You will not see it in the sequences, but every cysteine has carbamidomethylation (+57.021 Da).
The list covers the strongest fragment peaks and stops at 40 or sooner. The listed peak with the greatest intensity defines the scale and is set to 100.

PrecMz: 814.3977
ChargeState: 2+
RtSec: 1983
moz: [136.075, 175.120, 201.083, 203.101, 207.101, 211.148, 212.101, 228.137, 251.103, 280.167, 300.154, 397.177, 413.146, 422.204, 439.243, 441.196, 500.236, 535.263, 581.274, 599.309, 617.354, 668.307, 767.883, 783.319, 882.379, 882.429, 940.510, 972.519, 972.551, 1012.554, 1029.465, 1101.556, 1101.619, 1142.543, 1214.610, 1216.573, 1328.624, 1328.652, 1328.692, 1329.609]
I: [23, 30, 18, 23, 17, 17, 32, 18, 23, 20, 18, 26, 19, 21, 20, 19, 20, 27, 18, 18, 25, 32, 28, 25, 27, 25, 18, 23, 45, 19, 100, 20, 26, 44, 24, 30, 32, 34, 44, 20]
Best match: EAVDALFVDSQYDR [0.90]
Modified residues: none; Chemical formula: C71H106N18O26; Bond coverage: 8 of 13; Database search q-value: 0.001; Residues whose order the peaks leave open: E1-V3, D4-A5, Q11-D13
Ions assigned: {"1029.465": "y8", "1142.543": "y9", "668.307": "y5", "1328.624": "y11", "175.120": "y1", "882.379": "y7", "397.177": "b4-H2O", "783.319": "y6", "136.075": "immonium Y", "300.154": "b3", "581.274": "y4", "599.309": "b6"}

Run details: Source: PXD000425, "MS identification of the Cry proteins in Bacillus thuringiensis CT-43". Taxon: Bacillus thuringiensis. Cry proteins extracted, separated by SDS-PAGE; bands tryptically digested and analysed by LC-MS/MS; spectra searched with Mascot against the strain CT-43 protein database. Conditions of this sample: strain: CT-43. Proteolytic enzyme: trypsin.